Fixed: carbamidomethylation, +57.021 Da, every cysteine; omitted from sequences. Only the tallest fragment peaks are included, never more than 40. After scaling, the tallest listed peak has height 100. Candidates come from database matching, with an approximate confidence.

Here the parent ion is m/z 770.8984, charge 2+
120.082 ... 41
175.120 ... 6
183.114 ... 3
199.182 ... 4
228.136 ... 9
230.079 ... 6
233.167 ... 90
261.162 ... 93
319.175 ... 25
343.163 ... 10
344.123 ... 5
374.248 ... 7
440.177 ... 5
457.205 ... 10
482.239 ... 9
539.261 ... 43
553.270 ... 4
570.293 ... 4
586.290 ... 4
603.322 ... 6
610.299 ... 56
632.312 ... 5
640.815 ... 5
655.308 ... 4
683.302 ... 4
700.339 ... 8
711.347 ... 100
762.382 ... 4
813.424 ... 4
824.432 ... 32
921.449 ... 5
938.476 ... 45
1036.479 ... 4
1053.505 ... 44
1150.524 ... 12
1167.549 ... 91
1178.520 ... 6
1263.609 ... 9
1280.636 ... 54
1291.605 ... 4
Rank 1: FLLNDNLTAGYGSR, 0.99
Modifications: none
Calculated monoisotopic mass: 1539.7682 Da
Precursor error: +9.1 ppm
Intensity explained: 96%
Source protein: Calcium-activated chloride channel regulator 2 (CLCA2, Q9UQC9)
Protein positions: 145-158
Order not shown by the fragments: F1-L2, G12-S13
Peak identities: imm(F) at 120.082 | y1 at 175.120 | LN internal at 228.136 | ND internal at 230.079 | a2 at 233.167 | b2 at 261.162 | y3 at 319.175 | LND internal at 343.163 | NDN internal at 344.123 | b3 at 374.248 | LNDN internal at 457.205 | y4 at 482.239 | y5 at 539.261 | b5-NH3 at 586.290 | b5 at 603.322 | y6 at 610.299 | y12-NH3(2+) at 632.312 | y12(2+) at 640.815 | b6-NH3 at 700.339 | y7 at 711.347 | precursor-NH3(2+) at 762.382 | b7-NH3 at 813.424 | y8 at 824.432 | y9-NH3 at 921.449 | y9 at 938.476 | y10-NH3 at 1036.479 | y10 at 1053.505 | y11-NH3 at 1150.524 | y11 at 1167.549 | y12-NH3 at 1263.609 | y12 at 1280.636

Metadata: The sample originates from Homo sapiens. Method used for fragmentation: HCD.